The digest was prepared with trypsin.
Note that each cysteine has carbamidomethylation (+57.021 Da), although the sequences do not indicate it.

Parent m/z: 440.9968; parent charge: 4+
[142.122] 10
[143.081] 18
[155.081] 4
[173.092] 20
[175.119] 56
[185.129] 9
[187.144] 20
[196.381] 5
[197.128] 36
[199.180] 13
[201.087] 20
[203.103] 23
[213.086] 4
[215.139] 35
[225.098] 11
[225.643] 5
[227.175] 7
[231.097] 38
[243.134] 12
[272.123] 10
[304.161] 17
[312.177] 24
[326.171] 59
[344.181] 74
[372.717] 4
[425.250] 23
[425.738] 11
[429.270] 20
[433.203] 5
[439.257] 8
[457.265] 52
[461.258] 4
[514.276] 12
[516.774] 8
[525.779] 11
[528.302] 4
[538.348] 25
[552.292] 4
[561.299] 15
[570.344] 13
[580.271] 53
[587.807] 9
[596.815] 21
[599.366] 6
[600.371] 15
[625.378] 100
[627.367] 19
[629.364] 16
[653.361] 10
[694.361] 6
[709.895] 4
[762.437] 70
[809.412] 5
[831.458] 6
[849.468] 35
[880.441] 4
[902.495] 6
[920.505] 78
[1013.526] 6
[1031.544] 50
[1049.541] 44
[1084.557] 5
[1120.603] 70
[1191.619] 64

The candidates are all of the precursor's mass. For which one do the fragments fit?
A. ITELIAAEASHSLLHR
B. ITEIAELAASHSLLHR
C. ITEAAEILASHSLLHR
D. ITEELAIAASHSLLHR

Choice A, ITELIAAEASHSLLHR. Ion matches (b and y): 13 for A, 11 for B, 9 for C and 9 for D.

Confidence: very high
Identified fragments: y1 at 175.119; y2 at 312.177; y4 at 538.348; y5 at 625.378; y6 at 762.437; y7 at 849.468; y8 at 920.505; y9 at 1049.541; y11 at 1191.619; b2 at 215.139; b3 at 344.181; b4 at 457.265; b5 at 570.344; y6-H2O 2+ at 372.717; y7-H2O at 831.458; y8-H2O at 902.495; y9-H2O at 1031.544; y11-NH3 2+ at 587.807; b2-H2O at 197.128; b3-H2O at 326.171; b4-H2O at 439.257; a2 at 187.144; a4 at 429.270; int AA at 143.081; int AE-CO at 173.092; int IA at 185.129; int LI-CO at 199.180; int AE at 201.087; int TE-CO at 203.103; int TE-H2O at 213.086; int SH at 225.098; int LI at 227.175; int TE at 231.097; int EL at 243.134; int AAE at 272.123